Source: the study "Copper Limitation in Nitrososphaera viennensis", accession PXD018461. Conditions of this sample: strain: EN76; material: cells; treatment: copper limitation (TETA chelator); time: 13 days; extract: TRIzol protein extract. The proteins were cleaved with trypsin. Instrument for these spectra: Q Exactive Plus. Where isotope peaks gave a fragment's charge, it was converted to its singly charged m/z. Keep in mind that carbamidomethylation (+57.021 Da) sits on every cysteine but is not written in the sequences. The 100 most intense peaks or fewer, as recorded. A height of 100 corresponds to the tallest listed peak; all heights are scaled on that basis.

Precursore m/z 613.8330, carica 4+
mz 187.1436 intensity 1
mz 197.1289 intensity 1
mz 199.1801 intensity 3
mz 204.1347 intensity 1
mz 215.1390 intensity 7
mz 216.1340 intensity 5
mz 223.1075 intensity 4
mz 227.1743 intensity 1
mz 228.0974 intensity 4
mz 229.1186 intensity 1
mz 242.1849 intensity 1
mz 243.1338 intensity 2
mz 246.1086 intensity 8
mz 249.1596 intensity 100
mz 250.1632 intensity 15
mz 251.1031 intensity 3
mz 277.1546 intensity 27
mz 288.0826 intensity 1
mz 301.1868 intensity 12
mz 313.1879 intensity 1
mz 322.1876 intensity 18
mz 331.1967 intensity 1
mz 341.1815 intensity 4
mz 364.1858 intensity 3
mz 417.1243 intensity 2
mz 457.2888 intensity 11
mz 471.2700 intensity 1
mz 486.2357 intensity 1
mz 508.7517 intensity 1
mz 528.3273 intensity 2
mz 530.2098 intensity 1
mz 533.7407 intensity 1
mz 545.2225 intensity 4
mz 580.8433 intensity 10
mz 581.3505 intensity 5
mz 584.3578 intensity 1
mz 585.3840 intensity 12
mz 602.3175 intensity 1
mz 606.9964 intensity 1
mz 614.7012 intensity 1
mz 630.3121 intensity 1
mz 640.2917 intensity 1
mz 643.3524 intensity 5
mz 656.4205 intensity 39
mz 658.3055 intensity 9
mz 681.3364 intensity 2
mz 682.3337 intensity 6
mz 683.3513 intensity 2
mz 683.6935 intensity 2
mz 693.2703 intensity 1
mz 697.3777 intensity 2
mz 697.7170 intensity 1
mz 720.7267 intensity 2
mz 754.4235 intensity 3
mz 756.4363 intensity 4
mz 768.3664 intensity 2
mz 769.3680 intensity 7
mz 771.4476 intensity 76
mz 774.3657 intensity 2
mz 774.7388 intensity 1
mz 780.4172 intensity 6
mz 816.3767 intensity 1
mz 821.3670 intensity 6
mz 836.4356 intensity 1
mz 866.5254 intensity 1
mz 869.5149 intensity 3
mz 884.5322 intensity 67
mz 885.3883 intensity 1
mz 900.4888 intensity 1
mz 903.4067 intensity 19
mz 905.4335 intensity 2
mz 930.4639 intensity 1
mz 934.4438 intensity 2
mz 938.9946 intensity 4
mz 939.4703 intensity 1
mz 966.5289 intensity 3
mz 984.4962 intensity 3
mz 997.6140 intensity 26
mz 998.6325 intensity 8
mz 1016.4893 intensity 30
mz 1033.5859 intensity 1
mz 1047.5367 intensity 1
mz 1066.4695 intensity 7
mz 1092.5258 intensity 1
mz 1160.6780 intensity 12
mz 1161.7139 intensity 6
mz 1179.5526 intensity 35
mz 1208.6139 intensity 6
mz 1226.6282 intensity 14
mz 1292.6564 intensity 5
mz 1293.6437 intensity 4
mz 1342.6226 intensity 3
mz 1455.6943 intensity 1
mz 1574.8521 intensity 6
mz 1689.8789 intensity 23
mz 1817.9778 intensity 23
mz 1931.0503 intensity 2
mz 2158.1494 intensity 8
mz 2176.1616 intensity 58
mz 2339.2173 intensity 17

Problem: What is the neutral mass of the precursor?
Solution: A neutral mass of 2451.303 Da follows from (m/z − 1.00728) × 4.

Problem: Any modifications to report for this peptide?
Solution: No.

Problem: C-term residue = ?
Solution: K (lysine).

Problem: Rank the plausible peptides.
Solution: LYSGTIKDGDEIYLIDAKRPGK (confidence 99%)

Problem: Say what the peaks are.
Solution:
249.16 a2
771.45 y7
884.53 y8
2176.16 y20
656.42 y6
1179.55 b11
277.15 b2
997.61 y9
1689.88 y15
1817.98 y16
2339.22 y21
250.16 a2 isotope
301.19 y3
1160.68 y10
585.38 y5
457.29 y4
580.84 y10^2+
246.11 int SGT
2158.15 y20-H2O
215.14 int TI
1574.85 y14
780.42 y21^3+
581.35 y10^2+ isotope
228.10 int SGT-H2O
223.11 int YS-CO
199.18 int LI-CO
364.19 b3
251.10 int YS
754.42 y7-NH3
417.12 int DGDE
243.13 int EI
1931.05 y17
242.18 int IK
187.14 int TI-CO
229.12 int ID
1455.69 b13
204.13 y2
197.13 int TI-H2O
288.08 int DGD
471.27 int DAKR
227.17 int LI
900.49 y16-H2O^2+
836.44 y15-H2O^2+
866.53 y8-H2O

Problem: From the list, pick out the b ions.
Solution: b2, b3, b11 and b13.

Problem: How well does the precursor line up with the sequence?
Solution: The calculated m/z equals 613.8325; accordingly, the error equals +0.8 ppm.

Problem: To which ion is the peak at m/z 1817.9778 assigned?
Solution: m/z 1817.9778 is labelled y16, which refers to the last 16 residues (KDGDEIYLIDAKRPGK), charge 1+.

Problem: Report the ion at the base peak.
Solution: The peak at m/z 249.1596 is the ion a2, which here means the first 2 residues (LY), charge 1+, minus CO.